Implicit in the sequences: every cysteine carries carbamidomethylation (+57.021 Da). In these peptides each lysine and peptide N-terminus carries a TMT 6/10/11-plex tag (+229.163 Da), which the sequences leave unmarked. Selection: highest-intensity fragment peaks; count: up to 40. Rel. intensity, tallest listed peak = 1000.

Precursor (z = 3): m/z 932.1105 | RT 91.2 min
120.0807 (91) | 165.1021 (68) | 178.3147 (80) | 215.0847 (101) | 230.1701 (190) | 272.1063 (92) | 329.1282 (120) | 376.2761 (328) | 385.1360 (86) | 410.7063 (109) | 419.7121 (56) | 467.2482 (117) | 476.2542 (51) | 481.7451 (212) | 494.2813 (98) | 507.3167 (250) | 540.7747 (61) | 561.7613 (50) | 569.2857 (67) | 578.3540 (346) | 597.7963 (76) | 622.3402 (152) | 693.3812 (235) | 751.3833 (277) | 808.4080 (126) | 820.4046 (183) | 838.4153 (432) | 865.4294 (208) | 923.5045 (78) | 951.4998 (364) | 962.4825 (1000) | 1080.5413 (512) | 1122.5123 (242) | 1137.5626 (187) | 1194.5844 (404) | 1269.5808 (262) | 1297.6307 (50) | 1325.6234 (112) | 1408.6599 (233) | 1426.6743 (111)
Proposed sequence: TYQESLEGGMTVFCPGDDAMK (almost certain)
PTMs: only the fixed ones; Molecular formula: C114[13C]8H190N26[15N]2O40S3; Calculated monoisotopic mass: 2793.3065 Da; Error: +1.1 ppm; Backbone bonds with an ion: 19 of 20; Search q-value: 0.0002; Precursor neutral mass: 2793.310 Da
Peak identities: 120.0807 F immonium, 230.1701 whole tag, 376.2761 y1, 385.1360 int. PGDD, 481.7451 y7^2, 494.2813 b2, 507.3167 y2, 561.7613 y8^2, 578.3540 y3, 622.3402 b3, 693.3812 y4, 751.3833 b4, 808.4080 y5, 820.4046 b5-H2O, 838.4153 b5, 865.4294 y6, 923.5045 a6, 951.4998 b6, 962.4825 y7, 1080.5413 b7, 1122.5123 y8, 1137.5626 b8, 1194.5844 b9, 1269.5808 y9, 1297.6307 a10, 1325.6234 b10, 1408.6599 b11-H2O, 1426.6743 b11

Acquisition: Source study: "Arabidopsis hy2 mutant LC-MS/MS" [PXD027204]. The sample was obtained from Arabidopsis thaliana. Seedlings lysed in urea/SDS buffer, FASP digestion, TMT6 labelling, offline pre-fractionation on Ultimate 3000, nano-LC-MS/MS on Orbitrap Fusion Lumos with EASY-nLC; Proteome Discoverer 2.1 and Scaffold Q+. Conditions of this sample: strain: Col-4; material: seedlings; genotype: wild type; medium: half-strength Murashige and Skoog, 1% sucrose, agar; fraction: 5. Digestion enzyme: trypsin. The peptide ions were fragmented by HCD; the mass spectrometer was Orbitrap Fusion Lumos.